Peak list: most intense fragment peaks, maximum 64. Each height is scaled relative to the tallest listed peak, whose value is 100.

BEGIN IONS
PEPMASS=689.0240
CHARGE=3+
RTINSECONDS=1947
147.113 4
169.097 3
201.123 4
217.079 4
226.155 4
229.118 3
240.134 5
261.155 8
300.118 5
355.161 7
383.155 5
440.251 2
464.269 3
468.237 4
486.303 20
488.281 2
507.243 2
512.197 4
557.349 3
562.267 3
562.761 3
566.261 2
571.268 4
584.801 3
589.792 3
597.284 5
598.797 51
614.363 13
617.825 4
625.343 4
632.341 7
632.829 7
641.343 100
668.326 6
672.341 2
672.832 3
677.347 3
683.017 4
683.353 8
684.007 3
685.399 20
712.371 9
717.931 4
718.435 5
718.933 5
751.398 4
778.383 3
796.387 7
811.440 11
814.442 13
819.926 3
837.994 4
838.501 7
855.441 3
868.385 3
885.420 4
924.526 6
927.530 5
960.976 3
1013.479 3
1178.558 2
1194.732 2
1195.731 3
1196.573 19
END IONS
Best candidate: QGNERQTAQQIVSHVQNK (99%)
Matched intensity: 18%; Backbone bonds with an ion: 9 of 17; Organism: Mus musculus; Stretches of unproven order: Q1-A8, V15-Q16
Identified fragments: y1 (147.113), y2 (261.155), y4 (488.281), y5 (625.343), y6 (712.371), y7 (811.440), y8 (924.526), b8 (885.420), b9 (1013.479), b9++ (507.243), b10++ (571.268), b12++ (677.347), y11-NH3++ (617.825), b8-NH3 (868.385), b10-H2O++ (562.267), b10-NH3++ (562.761), precursor-H2O+++ (683.017), precursor-NH3+++ (683.353)

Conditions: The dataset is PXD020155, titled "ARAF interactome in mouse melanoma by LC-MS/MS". Species: Mus musculus. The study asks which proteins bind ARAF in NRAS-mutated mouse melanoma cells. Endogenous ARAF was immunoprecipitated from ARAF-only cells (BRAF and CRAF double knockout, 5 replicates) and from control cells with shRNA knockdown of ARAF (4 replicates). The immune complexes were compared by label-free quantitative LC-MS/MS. Conditions of this sample: strain: NRAS-mutated mouse melanoma cells; material: cultured melanoma cells; medium: HAM F-12 with 10% fetal bovine serum; extract: anti-ARAF immunoprecipitation, on-bead tryptic digest. The digest was prepared with trypsin. Setup: Q Exactive HF-X, HCD.